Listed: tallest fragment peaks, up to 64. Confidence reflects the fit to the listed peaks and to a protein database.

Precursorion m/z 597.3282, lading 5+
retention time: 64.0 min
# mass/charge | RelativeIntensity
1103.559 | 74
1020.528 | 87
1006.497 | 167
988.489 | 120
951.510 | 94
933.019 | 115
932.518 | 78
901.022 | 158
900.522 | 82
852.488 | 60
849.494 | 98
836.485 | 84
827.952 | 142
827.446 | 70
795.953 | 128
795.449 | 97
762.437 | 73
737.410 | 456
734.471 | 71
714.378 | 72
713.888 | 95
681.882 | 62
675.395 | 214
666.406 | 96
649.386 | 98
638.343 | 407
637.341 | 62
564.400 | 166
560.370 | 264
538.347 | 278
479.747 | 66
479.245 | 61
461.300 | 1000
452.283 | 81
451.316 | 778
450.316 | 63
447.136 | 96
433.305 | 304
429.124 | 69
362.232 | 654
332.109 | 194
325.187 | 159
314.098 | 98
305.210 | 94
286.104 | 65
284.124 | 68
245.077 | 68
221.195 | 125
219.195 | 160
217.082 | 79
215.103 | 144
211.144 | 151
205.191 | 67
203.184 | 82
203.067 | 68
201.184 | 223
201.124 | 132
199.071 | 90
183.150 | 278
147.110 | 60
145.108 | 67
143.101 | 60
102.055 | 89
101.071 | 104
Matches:
1. [iTRAQ8plex]-GVVDSEDLPLNISREM[Oxidation]LQQSK[iTRAQ8plex]	very high, 99%
Precursor error: +3.1 ppm
Share of listed intensity explained: 69%
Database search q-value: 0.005
Residues the ladder does not order: E6-D7, P9-L10, N11-I12, S13-Q18
Fragment ions: 101.07 = immonium Q | 102.06 = immonium E | 183.15 = internal LP-CO | 199.07 = internal SE-H2O | 201.12 = internal IS | 203.07 = internal DS | 211.14 = internal LP | 215.10 = internal VD | 217.08 = internal SE | 245.08 = internal ED | 305.21 = tag ion | 314.10 = internal DSE-H2O | 325.19 = internal PLN | 332.11 = internal DSE | 362.23 = b1+ | 433.31 = a2+ | 447.14 = internal DSED | 451.32 = y1+ | 461.30 = b2+ | 538.35 = y2+ | 560.37 = b3+ | 649.39 = y3-NH3+ | 666.41 = y3+ | 675.40 = b4+ | 681.88 = y9-CH4SO++ | 713.89 = y9++ | 714.38 = y9++ isotope | 762.44 = b5+ | 795.45 = y11-CH4SO++ | 795.95 = y11-CH4SO++ isotope | 827.45 = y11++ | 900.52 = y13-CH4SO++ | 901.02 = y13-CH4SO++ isotope | 932.52 = y13++ | 933.02 = y13++ isotope | 988.49 = b7-H2O+ | 1006.50 = b7+

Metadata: The sample is from Rattus rattus. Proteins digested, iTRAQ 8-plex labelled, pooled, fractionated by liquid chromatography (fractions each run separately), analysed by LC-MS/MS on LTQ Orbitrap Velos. Proteins were digested with trypsin. Tandem mass spectra were obtained on LTQ Orbitrap Velos by means of HCD fragmentation.